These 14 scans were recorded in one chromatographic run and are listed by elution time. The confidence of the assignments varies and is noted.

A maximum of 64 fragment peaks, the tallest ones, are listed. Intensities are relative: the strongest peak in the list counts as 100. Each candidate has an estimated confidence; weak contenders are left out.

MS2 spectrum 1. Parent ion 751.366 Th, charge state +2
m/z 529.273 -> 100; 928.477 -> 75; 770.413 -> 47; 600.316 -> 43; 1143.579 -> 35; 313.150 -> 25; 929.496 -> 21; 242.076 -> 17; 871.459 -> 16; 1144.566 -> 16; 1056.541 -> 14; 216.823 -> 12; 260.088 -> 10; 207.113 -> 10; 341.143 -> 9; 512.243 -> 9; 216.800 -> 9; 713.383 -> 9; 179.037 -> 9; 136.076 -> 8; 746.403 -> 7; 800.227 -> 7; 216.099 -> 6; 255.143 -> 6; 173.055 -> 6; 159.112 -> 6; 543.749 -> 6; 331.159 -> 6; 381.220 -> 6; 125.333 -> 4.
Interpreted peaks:
529.273  y5
600.316  y6 +A
713.383  y7 +L
770.413  y8 +G
871.459  y9 +T
928.477  y10 +G
1056.541  y11 +Q
1143.579  y12 +S
173.055  b2 +GD
260.088  b3 +S
255.143  y2-NH3
512.243  y5-NH3
242.076  b3-H2O
341.143  b4-H2O
216.099  internal-SQ
Proposed sequence: GDSVSQGTGLAP(ox)GSPR, probability 0.70; another sequence or form, probability 0.30

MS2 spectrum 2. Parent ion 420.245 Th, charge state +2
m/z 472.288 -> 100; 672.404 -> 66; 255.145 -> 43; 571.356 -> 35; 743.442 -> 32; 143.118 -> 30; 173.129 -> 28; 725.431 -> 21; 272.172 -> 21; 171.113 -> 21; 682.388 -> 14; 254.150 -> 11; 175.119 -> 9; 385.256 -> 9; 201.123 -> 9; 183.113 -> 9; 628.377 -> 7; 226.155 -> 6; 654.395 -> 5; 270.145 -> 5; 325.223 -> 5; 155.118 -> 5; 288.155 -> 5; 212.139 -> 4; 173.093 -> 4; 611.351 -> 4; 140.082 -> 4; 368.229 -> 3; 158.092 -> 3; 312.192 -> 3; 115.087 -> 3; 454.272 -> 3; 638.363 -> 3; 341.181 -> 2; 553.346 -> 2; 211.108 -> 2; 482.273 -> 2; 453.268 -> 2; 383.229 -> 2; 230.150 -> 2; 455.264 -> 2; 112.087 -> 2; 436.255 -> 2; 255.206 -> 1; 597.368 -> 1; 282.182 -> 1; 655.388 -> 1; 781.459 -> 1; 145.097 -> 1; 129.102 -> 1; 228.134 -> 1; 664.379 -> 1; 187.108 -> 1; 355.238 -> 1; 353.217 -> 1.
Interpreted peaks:
175.119  y1 +R
272.172  y2 +P
385.256  y3 +L
655.388  y5 +RN
158.092  y1-NH3
255.145  y2-NH3
368.229  y3-NH3
482.273  y4-NH3
638.363  y5-NH3
112.087  imm. R-NH3
Proposed sequence: PSRNLPR, probability 0.80; another sequence or form, probability 0.20

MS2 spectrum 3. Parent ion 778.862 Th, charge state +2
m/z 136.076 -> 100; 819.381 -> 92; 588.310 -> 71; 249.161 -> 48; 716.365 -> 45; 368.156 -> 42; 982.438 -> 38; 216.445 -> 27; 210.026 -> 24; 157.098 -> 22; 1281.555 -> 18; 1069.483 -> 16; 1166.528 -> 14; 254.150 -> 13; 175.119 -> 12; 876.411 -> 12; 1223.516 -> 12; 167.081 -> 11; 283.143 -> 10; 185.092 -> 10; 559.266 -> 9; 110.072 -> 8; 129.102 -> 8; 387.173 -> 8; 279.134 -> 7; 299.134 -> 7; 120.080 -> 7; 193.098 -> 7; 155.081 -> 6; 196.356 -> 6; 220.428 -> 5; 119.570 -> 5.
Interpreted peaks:
175.119  y1 +R
588.310  y5
716.365  y7 +GA
819.381  y8 +C
982.438  y9 +Y
1069.483  y10 +S
1166.528  y11 +P
249.161  a2
155.081  internal-GP
157.098  internal-PS-CO
167.081  internal-PS-H2O
185.092  internal-PS
299.134  internal-GGPS
136.076  imm. Y
Proposed sequence: LYGGPSYCGAPTSQR, probability 0.90

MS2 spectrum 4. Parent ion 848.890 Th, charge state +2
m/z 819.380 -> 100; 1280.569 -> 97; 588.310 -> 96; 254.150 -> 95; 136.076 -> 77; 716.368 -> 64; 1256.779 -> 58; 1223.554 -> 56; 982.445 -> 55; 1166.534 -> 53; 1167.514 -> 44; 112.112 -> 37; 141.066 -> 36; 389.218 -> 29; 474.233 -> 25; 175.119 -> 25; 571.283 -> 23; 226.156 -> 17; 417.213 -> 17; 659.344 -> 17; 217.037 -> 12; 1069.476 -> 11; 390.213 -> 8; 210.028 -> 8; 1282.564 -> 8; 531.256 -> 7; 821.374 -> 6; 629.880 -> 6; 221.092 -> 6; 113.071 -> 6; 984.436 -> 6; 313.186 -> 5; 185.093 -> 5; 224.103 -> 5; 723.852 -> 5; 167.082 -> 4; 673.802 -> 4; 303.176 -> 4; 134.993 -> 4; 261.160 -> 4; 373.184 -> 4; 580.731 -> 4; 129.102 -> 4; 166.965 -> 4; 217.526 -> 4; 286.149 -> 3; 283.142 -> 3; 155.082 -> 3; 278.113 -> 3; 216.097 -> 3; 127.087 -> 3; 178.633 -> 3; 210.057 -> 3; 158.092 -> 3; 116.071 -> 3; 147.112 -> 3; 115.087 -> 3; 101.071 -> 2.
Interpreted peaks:
175.119  y1 +R
303.176  y2 +Q
390.213  y3 +S
588.310  y5 +PT
659.344  y6 +A
716.368  y7 +G
819.380  y8 +C
982.445  y9 +Y
1069.476  y10 +S
1166.534  y11 +P
1223.554  y12 +G
1280.569  y13 +G
141.066  b2 +[+26.0157]-GG
254.150  b3 +L
417.213  b4 +Y
474.233  b5 +G
531.256  b6 +G
158.092  y1-NH3
286.149  y2-NH3
373.184  y3-NH3
571.283  y5-NH3
113.071  a2
226.156  a3
389.218  a4
127.087  internal-GP-CO
155.082  internal-GP
167.082  internal-PS-H2O
185.093  internal-PS
216.097  internal-SQ
221.092  internal-YG
278.113  internal-YGG
101.071  imm. Q
136.076  imm. Y
Proposed sequence: [+26.0157]-GGLYGGPSYCGAPTSQR, probability 0.40; another sequence or form, probability 0.60

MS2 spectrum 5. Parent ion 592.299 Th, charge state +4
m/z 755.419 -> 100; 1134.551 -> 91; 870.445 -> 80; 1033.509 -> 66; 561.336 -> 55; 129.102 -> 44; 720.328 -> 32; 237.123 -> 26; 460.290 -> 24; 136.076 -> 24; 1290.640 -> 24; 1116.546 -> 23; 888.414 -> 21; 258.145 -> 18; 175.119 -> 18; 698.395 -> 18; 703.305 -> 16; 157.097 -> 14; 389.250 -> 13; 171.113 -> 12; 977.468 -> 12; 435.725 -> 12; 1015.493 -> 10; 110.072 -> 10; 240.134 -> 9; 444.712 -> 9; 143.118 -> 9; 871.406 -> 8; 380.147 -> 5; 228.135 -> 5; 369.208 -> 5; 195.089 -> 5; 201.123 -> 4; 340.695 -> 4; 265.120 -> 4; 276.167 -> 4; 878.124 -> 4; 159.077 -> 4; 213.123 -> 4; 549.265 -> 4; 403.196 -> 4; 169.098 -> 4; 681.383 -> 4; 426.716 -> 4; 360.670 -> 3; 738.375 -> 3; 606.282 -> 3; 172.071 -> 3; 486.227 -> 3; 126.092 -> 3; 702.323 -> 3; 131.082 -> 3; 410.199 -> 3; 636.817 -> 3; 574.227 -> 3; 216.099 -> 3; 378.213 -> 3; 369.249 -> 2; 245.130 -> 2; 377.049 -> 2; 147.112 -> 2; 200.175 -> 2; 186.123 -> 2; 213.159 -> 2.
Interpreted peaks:
175.119  y1 +R
276.167  y2 +T
389.250  y3 +L
460.290  y4 +A
561.336  y5 +T
698.395  y6 +H
755.419  y7 +G
378.213  y7^2+
870.445  y8 +D
435.725  y8^2+
1033.509  y9 +Y
1134.551  y10 +T
1290.640  y12 +GV
171.113  b1 +(ac)-K
549.265  b4 +YSQ
606.282  b5 +G
720.328  b6 +N
360.670  b6^2+
410.199  b7^2+ +V
977.468  b9 +SA
186.123  y3-H2O^2+
340.695  y6-H2O^2+
369.208  y7-H2O^2+
426.716  y8-H2O^2+
1015.493  y9-H2O
636.817  y12-H2O^2+
159.077  b2-NH3^2+
403.196  b3-H2O
702.323  b6-H2O
703.305  b6-NH3
888.414  b8-H2O
444.712  b8-H2O^2+
1116.546  b11-NH3
143.118  a1
129.102  internal-VG-CO
157.097  internal-VG
172.071  internal-GN
195.089  internal-GH
201.123  internal-VT
216.099  internal-SQ
228.135  internal-AVG
237.123  internal-TY-CO
240.134  internal-VSA-H2O
258.145  internal-VSA
265.120  internal-TY
380.147  internal-TYD
110.072  imm. H
136.076  imm. Y
Proposed sequence: (ac)-KYSQGNVSAVGVTYDGHTALTR, probability 0.85; another sequence or form, probability 0.15
Theoretical neutral mass: 2365.1662 Da | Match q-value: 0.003

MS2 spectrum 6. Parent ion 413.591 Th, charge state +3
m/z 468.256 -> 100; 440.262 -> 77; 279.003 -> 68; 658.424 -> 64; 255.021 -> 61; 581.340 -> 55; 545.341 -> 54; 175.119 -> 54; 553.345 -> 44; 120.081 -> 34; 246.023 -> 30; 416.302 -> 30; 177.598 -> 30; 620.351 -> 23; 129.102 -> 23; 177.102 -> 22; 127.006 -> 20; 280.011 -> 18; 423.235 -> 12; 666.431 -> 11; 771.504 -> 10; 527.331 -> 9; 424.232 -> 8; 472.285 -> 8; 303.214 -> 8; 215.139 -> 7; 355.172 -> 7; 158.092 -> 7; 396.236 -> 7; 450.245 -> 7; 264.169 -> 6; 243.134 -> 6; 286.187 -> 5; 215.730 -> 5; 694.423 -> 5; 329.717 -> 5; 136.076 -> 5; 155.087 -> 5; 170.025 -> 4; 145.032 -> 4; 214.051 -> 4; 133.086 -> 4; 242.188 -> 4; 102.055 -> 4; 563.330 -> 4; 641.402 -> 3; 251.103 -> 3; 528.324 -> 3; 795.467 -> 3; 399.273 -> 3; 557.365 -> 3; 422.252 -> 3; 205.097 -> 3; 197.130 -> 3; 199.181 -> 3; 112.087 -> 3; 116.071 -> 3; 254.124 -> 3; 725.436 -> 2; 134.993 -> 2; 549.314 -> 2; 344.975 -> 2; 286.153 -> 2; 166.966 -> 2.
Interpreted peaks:
175.119  y1 +R
303.214  y2 +K
416.302  y3 +L
545.341  y4 +E
658.424  y5 +L
329.717  y5^2+
771.504  y6 +L
254.124  b2 +RD(-h2o)
355.172  b3 +T
468.256  b4 +L
581.340  b5 +L
694.423  b6 +L
158.092  y1-NH3
286.187  y2-NH3
399.273  y3-NH3
527.331  y4-H2O
264.169  y4-H2O^2+
641.402  y5-NH3
450.245  b4-H2O
563.330  b5-H2O
440.262  a4
553.345  a5
666.431  a6
197.130  internal-TL-H2O
215.139  internal-TL
242.188  internal-LK
243.134  internal-LE
102.055  imm. E
112.087  imm. R-NH3
Proposed sequence: RD(-h2o)TLLLELKR, probability 0.80; RDT(-h2o)LLLELKR, probability 0.05; another sequence or form, probability 0.15
These differ only in where the modification sits.

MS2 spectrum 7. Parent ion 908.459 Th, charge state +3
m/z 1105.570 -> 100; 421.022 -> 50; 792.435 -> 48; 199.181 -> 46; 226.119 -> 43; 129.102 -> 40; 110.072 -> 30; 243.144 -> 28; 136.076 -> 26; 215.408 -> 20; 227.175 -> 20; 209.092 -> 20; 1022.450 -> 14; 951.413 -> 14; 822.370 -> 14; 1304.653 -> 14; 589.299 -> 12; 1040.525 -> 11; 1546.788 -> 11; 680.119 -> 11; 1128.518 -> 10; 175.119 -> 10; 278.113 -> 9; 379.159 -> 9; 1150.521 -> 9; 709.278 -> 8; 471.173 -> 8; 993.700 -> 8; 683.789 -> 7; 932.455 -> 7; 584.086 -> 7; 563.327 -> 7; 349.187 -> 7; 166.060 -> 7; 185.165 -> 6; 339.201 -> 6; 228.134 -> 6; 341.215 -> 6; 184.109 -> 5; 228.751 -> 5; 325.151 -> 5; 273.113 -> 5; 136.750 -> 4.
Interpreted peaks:
175.119  y1 +R
563.327  y4 +QFI
792.435  y7 +ASA
1105.570  y10 +PTD
1304.653  y12 +AQ
1546.788  y14 +LE
227.175  b2 +IL
341.215  b3 +N
1040.525  b9
589.299  b10^2+ +H
339.201  b6-H2O^2+
199.181  a2
226.119  internal-QP
228.134  internal-LN
243.144  internal-NK
471.173  internal-PEDE
709.278  internal-PEDETH
110.072  imm. H
Proposed sequence: ILNKPEDETHLEAQPTDASAQFIR, probability 0.90
Theoretical neutral mass: 2722.3562 Da | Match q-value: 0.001

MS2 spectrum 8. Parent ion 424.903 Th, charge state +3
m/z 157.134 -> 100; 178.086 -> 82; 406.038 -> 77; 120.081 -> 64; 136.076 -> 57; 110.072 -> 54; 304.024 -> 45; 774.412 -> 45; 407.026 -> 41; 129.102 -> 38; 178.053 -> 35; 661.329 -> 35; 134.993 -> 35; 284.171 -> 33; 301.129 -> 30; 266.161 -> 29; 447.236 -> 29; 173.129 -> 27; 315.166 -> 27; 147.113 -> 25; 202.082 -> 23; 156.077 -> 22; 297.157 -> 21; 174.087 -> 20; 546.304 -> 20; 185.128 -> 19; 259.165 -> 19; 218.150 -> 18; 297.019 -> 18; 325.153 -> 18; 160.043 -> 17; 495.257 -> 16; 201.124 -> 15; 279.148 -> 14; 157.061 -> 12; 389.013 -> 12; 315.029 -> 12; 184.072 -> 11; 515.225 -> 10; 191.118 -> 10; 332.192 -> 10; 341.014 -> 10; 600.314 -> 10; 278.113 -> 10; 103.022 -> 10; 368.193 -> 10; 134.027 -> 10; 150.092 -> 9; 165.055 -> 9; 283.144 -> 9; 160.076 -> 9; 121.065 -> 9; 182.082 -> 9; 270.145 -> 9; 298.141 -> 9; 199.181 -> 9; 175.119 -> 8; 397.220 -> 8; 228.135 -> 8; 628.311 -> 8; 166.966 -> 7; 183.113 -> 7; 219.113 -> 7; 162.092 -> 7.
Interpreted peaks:
147.113  y1 +K
284.171  y2 +H
447.236  y3 +Y
546.304  y4 +V
661.329  y5 +D
774.412  y6 +I
185.128  b2 +AI
129.102  y1-H2O
266.161  y2-H2O
368.193  b4-H2O
157.134  a2
297.157  internal-INS-H2O
315.166  internal-INS
515.225  internal-DVYH
110.072  imm. H
136.076  imm. Y
Proposed sequence: AINSLIDVYHK, probability 0.99
Theoretical neutral mass: 1271.6874 Da | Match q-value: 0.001

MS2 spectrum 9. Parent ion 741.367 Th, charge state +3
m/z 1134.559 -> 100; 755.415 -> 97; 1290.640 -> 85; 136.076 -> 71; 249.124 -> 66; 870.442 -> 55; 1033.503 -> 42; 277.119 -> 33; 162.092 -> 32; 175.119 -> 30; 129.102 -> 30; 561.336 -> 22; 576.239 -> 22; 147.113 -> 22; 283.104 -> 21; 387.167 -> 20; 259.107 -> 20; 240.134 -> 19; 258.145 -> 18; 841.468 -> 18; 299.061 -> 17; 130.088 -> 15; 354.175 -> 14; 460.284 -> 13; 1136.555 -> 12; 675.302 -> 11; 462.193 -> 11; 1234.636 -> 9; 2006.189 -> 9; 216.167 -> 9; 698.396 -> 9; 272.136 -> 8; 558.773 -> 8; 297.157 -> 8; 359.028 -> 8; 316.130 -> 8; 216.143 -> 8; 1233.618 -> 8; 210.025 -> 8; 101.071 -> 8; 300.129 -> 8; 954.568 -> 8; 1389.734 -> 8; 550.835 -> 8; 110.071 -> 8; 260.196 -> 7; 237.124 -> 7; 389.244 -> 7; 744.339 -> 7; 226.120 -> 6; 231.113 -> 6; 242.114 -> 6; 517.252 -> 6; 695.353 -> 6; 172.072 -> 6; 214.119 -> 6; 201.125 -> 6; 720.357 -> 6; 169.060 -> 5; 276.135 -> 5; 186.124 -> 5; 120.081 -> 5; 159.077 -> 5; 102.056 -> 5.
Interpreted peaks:
175.119  y1 +R
389.244  y3 +LT
460.284  y4 +A
561.336  y5 +T
698.396  y6 +H
755.415  y7 +G
870.442  y8 +D
1033.503  y9 +Y
517.252  y9^2+
1134.559  y10 +T
1233.618  y11 +V
1290.640  y12 +G
1389.734  y13 +V
695.353  y13^2+
277.119  b2 +(+26)-YS
462.193  b4 +QG
576.239  b5 +N
675.302  b6 +V
186.124  y3-H2O^2+
558.773  y10-H2O^2+
259.107  b2-H2O
387.167  b3-H2O
744.339  b7-H2O
162.092  a1
249.124  a2
159.077  internal-SA
172.072  internal-GN
201.125  internal-VT
214.119  internal-NV
240.134  internal-VSA-H2O
258.145  internal-VSA
300.129  internal-QGN
101.071  imm. Q
110.071  imm. H
136.076  imm. Y
Proposed sequence: (+26)-YSQGNVSAVGVTYDGHTALTR, probability 0.90
Theoretical neutral mass: 2221.0764 Da | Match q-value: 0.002

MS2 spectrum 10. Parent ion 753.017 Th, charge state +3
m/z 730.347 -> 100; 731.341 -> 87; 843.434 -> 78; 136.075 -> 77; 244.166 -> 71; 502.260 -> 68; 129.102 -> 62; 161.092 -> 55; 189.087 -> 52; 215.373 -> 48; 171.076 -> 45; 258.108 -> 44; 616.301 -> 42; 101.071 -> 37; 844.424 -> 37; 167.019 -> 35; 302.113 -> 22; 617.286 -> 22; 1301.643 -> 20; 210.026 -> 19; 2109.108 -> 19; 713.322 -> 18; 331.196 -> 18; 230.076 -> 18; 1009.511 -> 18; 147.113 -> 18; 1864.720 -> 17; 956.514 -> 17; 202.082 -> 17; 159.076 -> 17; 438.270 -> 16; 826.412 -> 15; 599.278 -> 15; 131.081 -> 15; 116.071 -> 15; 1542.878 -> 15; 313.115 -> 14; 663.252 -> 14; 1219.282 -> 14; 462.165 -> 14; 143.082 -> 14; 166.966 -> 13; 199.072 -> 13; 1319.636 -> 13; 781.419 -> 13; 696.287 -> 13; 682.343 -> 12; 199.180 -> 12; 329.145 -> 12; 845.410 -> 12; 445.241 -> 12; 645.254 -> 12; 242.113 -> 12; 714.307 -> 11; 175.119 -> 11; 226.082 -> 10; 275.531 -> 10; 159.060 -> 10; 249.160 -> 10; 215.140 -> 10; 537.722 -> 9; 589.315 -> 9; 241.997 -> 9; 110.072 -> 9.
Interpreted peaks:
147.113  y1 +K
244.166  y2 +P
331.196  y3 +S
445.241  y4 +N
502.260  y5 +G
616.301  y6 +N
730.347  y7 +N
843.434  y8 +L
956.514  y9 +L
189.087  b2 +TS
663.252  b8
129.102  y1-H2O
599.278  y6-NH3
713.322  y7-NH3
826.412  y8-NH3
171.076  b2-H2O
258.108  b3-H2O
329.145  b4-H2O
645.254  b8-H2O
161.092  a2
131.081  internal-SA-CO
159.076  internal-SA
202.082  internal-NS
215.140  internal-TL
230.076  internal-DGG
136.075  imm. Y
Proposed sequence: TSSADGGSYICTGTLLNNGNSPK, probability 0.90

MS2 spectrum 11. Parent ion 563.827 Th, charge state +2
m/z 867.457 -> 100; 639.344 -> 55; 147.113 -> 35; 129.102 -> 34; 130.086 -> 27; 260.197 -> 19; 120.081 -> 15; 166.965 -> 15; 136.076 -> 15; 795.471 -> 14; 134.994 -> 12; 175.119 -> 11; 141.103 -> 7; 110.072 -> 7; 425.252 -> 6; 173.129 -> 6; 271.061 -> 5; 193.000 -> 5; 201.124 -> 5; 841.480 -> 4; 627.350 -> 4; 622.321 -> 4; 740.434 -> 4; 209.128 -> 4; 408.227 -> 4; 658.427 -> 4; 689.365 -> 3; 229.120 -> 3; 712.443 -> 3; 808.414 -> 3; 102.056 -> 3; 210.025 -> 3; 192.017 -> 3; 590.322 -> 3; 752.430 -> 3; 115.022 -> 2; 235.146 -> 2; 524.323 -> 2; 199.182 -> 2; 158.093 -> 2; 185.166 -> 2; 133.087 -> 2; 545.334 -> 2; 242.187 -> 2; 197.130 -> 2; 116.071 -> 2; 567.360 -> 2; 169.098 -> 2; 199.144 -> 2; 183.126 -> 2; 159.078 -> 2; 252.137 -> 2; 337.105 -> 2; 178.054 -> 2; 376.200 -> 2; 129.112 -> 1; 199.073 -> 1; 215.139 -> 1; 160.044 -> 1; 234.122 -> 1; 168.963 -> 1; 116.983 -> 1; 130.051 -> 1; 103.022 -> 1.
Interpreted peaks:
147.113  y1 +K
260.197  y2 +I
183.126  b1 +(+26)-R
425.252  b3 +LE
524.323  b4 +V
639.344  b5 +D
752.430  b6 +I
867.457  b7 +D
129.102  y1-H2O
130.086  y1-NH3
242.187  y2-H2O
408.227  b3-NH3
622.321  b5-NH3
201.124  internal-EV-CO
229.120  internal-EV
102.056  imm. E
129.112  imm. R
Proposed sequence: (+26)-RLEVDIDIK, probability 0.85; another sequence or form, probability 0.15
Theoretical neutral mass: 1125.6394 Da | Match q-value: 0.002

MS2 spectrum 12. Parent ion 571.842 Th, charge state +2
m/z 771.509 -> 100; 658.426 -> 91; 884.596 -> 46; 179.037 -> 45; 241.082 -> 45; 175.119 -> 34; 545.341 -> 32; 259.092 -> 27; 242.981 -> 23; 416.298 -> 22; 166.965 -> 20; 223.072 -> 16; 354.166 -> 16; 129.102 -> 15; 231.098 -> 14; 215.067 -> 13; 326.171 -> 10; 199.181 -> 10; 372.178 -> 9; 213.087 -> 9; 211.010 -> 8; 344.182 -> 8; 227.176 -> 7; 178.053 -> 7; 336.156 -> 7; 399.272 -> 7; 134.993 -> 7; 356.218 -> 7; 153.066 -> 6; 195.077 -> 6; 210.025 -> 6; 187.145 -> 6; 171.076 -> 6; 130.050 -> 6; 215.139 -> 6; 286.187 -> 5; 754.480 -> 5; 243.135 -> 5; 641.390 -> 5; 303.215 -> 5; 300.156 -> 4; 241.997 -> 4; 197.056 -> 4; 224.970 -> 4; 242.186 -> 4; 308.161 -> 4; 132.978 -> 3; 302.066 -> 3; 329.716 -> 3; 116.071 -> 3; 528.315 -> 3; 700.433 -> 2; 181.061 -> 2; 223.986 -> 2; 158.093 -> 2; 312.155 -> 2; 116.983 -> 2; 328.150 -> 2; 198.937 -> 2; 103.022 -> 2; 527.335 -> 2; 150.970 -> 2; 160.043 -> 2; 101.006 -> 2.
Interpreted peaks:
175.119  y1 +R
303.215  y2 +K
416.298  y3 +L
545.341  y4 +E
658.426  y5 +L
329.716  y5^2+
771.509  y6 +L
884.596  y7 +L
259.092  b2 +(ac)-DT
372.178  b3 +L
158.093  y1-NH3
286.187  y2-NH3
399.272  y3-NH3
527.335  y4-H2O
528.315  y4-NH3
754.480  y6-NH3
241.082  b2-H2O
354.166  b3-H2O
130.050  a1
231.098  a2
344.182  a3
187.145  internal-TL-CO
199.181  internal-LL-CO
215.139  internal-TL
227.176  internal-LL
242.186  internal-LK
243.135  internal-LE
356.218  internal-LLE
Proposed sequence: (ac)-DTLLLELKR, probability 0.85; another sequence or form, probability 0.15
Theoretical neutral mass: 1141.6707 Da | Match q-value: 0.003

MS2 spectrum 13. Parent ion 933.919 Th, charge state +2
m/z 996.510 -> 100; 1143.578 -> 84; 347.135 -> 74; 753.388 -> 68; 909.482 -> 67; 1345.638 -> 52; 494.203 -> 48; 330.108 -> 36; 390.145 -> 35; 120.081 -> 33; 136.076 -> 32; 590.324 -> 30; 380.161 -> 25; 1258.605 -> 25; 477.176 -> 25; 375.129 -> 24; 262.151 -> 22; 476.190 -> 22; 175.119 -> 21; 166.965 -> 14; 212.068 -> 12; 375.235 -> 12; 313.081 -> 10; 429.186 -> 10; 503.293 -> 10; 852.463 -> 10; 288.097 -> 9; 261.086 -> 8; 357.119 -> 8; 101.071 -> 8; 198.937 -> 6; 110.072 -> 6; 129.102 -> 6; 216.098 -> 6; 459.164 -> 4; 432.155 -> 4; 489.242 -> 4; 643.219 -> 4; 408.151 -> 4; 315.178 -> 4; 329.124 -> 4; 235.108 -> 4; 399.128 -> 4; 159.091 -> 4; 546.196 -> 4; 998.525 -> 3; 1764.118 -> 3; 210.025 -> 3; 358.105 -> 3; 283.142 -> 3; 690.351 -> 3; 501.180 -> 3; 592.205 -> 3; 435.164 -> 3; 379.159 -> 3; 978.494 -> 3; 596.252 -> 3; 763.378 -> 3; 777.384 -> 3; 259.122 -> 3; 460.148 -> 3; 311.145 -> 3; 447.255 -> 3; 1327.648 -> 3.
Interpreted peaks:
175.119  y1 +R
262.151  y2 +S
375.235  y3 +I
503.293  y4 +Q
590.324  y5 +S
753.388  y6 +Y
852.463  y7 +V
909.482  y8 +G
996.510  y9 +S
1143.578  y10 +F
1258.605  y11 +D
1345.638  y12 +S
212.068  b2 +ND(-h2o)
375.129  b3 +Y
978.494  y9-H2O
357.119  b3-H2O
358.105  b3-NH3
592.205  b5-NH3
347.135  a3
216.098  internal-SQ
235.108  internal-FS
261.086  internal-D(-h2o)Y
379.159  internal-YSQ
101.071  imm. Q
120.081  imm. F
136.076  imm. Y
Proposed sequence: ND(-h2o)YFSDFSGVYSQISR, probability 0.90
Theoretical neutral mass: 1865.8220 Da | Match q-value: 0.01

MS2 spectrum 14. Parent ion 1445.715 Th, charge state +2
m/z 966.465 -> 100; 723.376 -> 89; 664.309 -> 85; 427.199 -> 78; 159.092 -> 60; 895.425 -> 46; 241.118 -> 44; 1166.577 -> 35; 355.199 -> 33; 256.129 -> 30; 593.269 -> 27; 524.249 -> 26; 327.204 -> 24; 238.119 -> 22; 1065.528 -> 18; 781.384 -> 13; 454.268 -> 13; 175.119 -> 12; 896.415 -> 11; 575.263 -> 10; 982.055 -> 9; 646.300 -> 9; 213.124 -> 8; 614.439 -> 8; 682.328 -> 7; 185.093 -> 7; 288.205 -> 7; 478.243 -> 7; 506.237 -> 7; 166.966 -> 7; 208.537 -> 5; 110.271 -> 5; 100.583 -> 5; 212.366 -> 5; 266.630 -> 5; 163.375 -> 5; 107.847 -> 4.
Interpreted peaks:
175.119  y1 +R
288.205  y2 +L
723.376  y6
895.425  y8 +GD
966.465  y9 +A
1065.528  y10 +V
1166.577  y11 +T
241.118  b2 +(+26)-VD
427.199  b3 +W
524.249  b4 +P
682.328  b6 +SA
781.384  b7 +V
506.237  b4-H2O
593.269  b5-H2O
664.309  b6-H2O
213.124  a2
185.093  internal-PS
238.119  internal-PSA-H2O
256.129  internal-PSA
355.199  internal-PSAV
454.268  internal-PSAVV
159.092  imm. W
Proposed sequence: (+26)-VDWPSAVVEGGSSGSGLLTVAGDGSYQLR, probability 0.40; another sequence or form, probability 0.60

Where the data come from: Digested with trypsin. Measured on Q Exactive HF.